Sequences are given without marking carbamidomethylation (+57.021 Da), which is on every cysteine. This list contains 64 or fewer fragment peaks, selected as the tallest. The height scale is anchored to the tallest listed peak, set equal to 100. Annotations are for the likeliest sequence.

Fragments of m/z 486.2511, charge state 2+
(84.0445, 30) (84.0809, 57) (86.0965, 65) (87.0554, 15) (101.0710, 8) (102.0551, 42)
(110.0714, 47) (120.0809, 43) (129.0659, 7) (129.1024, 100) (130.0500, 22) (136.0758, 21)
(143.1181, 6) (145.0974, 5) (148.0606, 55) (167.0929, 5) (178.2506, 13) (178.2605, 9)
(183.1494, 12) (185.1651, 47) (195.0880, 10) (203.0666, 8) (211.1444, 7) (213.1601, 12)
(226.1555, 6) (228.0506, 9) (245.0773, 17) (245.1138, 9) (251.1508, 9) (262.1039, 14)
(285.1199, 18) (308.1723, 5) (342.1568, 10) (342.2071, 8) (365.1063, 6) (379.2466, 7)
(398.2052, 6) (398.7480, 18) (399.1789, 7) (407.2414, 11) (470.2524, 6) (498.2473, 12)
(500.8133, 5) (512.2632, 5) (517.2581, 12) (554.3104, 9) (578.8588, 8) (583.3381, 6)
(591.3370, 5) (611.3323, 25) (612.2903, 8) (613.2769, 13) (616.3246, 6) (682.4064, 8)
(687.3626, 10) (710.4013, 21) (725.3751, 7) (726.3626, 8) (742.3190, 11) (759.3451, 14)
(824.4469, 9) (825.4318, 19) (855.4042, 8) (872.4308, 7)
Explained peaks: y1 = 148.0606; y2 = 262.1039; y7 = 759.3451; y8 = 872.4308; b2 = 213.1601; b4 = 407.2414; b5 = 554.3104; b6 = 611.3323; b7 = 710.4013; b8 = 824.4469; y1-H2O = 130.0500; y2-NH3 = 245.0773; y7-NH3 = 742.3190; y8-NH3 = 855.4042; a2 = 185.1651; a4 = 379.2466; a6 = 583.3381; a7 = 682.4064; GH-CO internal = 167.0929; GH internal = 195.0880; LGH internal = 308.1723; GHF internal = 342.1568; GHFG internal = 399.1789; imm(E-H2O) = 84.0445; imm(L/I) = 86.0965; imm(N) = 87.0554; imm(E) = 102.0551; imm(H) = 110.0714; imm(F) = 120.0809
Top hit: VLGHFGVNE
Assignment confidence: very high
Precursor mass error: +0.4 ppm
Share of listed intensity explained: 56%
Bond coverage: 7 of 8
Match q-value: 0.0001
Protein: Sarcoplasmic/endoplasmic reticulum calcium ATPase 2 (ATP2A2, P16615)
Position in protein: 12-20
Organism: Homo sapiens
Residues the ladder does not order: G3-H4

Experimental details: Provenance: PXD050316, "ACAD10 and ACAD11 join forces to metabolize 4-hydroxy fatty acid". Taxonomy: Homo sapiens. Conditions of this sample: material: cell lysate affinity pull-down; extract: anti-HA pull-down. The peptides come from proteins digested with Glu-C. MS/MS on Orbitrap Fusion Lumos, fragmentation by HCD.